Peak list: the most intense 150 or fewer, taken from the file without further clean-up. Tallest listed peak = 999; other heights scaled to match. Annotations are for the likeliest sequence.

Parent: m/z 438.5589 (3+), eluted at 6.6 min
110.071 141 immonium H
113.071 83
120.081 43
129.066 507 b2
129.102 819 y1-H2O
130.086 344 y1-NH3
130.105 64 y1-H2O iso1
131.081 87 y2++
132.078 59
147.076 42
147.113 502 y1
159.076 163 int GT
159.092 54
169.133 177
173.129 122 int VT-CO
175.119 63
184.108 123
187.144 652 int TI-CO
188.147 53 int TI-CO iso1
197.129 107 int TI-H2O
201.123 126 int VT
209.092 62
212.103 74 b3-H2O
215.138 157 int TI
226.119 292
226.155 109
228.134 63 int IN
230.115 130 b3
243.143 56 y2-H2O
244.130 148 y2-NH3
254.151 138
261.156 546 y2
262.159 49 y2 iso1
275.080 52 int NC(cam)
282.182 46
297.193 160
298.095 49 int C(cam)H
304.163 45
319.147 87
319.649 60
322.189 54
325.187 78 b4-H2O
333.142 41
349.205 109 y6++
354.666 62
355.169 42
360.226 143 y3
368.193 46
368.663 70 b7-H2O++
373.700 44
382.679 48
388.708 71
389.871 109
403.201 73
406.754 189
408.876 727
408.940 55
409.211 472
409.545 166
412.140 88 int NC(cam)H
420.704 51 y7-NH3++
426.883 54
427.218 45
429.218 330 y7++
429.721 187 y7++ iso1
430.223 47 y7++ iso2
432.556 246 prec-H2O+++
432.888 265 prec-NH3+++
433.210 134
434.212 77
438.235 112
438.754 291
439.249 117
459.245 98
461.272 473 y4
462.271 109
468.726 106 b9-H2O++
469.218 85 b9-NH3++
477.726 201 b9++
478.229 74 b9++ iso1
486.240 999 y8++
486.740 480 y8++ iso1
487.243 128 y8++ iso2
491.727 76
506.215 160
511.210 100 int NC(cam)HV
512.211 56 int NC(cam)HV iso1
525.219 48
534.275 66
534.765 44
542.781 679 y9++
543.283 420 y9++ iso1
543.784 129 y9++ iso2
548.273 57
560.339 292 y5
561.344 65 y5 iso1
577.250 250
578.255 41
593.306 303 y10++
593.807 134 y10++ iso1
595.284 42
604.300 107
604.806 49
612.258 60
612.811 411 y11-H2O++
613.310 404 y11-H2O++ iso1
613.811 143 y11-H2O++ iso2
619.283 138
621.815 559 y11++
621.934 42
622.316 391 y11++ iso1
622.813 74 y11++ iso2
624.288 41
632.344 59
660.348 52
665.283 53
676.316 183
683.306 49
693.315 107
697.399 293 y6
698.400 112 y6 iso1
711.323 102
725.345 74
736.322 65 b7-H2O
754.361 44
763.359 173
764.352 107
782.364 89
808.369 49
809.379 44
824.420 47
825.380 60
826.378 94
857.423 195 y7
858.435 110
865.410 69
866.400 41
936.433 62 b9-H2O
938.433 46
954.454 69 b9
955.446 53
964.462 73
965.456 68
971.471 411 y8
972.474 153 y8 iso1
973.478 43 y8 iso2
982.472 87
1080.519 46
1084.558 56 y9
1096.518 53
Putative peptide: AGTINC(cam)HVTVNK
Posterior probability: 99%
Calculated mass: 1312.6558 Da | Error: -0.7 ppm | Bonds covered: 11 of 11 | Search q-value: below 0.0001

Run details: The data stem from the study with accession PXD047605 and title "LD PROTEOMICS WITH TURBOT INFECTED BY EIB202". This one is from Scophthalmus maximus. Recorded for this sample: material: liver lipid droplets; time: 48 hours post-injection; treatment: PBS injection (control). The peptides come from proteins digested with trypsin. These are HCD spectra acquired on Q Exactive HF.